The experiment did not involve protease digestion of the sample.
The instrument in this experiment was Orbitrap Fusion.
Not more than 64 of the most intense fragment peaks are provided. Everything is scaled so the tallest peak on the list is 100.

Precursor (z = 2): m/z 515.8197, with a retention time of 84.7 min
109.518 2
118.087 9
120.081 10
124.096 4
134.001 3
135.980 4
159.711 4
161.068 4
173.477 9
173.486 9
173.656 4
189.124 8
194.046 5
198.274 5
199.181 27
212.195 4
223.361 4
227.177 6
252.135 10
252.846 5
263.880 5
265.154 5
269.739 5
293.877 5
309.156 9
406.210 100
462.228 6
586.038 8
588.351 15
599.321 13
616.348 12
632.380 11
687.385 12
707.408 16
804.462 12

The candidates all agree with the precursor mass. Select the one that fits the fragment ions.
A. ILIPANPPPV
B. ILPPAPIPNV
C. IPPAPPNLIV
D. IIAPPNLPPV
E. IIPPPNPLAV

E, namely IIPPPNPLAV. Matches among the b and y ions: 3 for A, 4 for B, 2 for C, 3 for D and 6 for E.

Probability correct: 99%
Fragment annotation: 118.087 = y1 | 189.124 = y2 | 707.408 = y7 | 804.462 = y8 | 227.177 = b2 | 632.380 = b6 | 199.181 = a2 | 309.156 = internal-PPN | 406.210 = internal-PPPN | 616.348 = internal-PPPNPL